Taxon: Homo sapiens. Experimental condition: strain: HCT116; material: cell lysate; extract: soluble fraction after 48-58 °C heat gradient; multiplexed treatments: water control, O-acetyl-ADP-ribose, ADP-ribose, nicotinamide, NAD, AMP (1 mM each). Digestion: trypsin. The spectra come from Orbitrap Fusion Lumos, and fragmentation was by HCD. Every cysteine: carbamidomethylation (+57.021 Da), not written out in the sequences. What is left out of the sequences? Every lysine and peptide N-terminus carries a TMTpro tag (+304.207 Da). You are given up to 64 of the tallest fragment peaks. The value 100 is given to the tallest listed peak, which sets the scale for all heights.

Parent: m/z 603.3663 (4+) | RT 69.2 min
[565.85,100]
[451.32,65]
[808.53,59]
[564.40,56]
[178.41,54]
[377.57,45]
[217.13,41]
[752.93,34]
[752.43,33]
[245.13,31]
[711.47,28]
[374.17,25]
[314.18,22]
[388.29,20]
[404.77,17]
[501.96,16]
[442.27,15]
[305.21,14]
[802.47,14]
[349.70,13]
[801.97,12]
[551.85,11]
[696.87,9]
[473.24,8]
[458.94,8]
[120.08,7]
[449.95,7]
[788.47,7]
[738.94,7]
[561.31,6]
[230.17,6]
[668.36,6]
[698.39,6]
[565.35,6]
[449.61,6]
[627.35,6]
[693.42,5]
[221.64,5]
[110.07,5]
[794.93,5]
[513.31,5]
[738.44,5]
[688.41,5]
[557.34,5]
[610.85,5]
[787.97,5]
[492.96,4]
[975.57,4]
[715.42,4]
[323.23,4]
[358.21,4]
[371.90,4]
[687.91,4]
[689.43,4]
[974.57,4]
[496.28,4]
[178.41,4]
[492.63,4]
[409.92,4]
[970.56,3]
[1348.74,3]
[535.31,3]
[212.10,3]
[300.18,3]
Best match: HANAKPFEVPFLK [99%]
Modified residues: only the fixed ones
Formula: C96[13C]21H183N21[15N]6O26
Theoretical neutral mass: 2409.4354 Da
Explained intensity: 76%
Bonds covered: 12 of 12
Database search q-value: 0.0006
Protein: ADP-sugar pyrophosphatase (NUDT5, Q9UKK9)
Neutral mass: 2409.436 Da
Peaks accounted for:
ion	m/z
immonium H	110.07
immonium F	120.08
internal PF-CO	217.13
b1++	221.64
internal PF	245.13
whole tag	305.21
b3++	314.18
b4++	349.70
internal PFL	358.21
internal PFE	374.17
b5+++	377.57
y4++	404.77
b6+++	409.92
b1+	442.27
y1+	451.32
b7+++	458.94
internal PFEV	473.24
b8+++	501.96
b2+	513.31
b5-NH3++	557.34
y2+	564.40
b5++	565.85
b3+	627.35
b7++	687.91
b7++ 13C	688.41
internal ANAK	689.43
b4+	698.39
y3+	711.47
b8++	752.43
b8++ 13C	752.93
b9++	801.97
b9++ 13C	802.47
y4+	808.53